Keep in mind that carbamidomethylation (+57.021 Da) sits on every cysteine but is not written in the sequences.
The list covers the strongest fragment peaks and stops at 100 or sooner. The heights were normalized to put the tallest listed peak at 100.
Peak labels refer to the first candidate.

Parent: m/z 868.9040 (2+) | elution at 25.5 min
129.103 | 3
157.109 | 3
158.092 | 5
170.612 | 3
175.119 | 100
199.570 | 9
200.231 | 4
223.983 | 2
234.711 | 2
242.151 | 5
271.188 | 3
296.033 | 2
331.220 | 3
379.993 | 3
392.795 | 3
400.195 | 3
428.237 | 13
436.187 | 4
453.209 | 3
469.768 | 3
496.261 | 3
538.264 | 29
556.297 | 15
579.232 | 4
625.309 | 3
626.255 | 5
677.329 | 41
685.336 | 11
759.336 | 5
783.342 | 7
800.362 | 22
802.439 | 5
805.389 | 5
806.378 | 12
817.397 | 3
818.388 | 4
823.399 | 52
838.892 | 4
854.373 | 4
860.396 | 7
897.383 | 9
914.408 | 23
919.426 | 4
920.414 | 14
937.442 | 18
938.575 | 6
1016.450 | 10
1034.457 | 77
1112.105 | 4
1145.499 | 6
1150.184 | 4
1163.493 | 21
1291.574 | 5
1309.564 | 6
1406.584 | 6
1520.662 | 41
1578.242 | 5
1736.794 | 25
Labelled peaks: [(175.119, "y1+"), (331.220, "y2+"), (817.397, "y6+"), (242.151, "b2+"), (806.378, "b7+"), (920.414, "b8+"), (1034.457, "b9+"), (1163.493, "b10+"), (1406.584, "b12+"), (157.109, "y1-H2O+"), (158.092, "y1-NH3+"), (428.237, "y3-NH3+"), (556.297, "y4-H2O+"), (685.336, "y5-H2O+"), (800.362, "y6-NH3+"), (914.408, "y7-NH3+"), (1016.450, "b9-H2O+"), (1145.499, "b10-H2O+"), (860.396, "precursor-NH3++"), (1736.794, "precursor+"), (400.195, "internal ENR")]
Assignment: LQQIGVENNEENRR with a calcium ion in place of two protons (+37.947 Da); the site is not settled, probability 0.90
From protein: Fructose-bisphosphate aldolase (P53442)
Species: Schistosoma mansoni
Measured neutral mass: 1735.793 Da

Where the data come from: Source organism: Schistosoma mansoni. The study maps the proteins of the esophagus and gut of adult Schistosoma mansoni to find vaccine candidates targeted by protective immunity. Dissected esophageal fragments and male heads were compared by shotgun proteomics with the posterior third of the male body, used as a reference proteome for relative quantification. Sample conditions: material: esophageal fragment; time: adult, 45 days after mouse infection. Proteins were subjected to digestion with trypsin.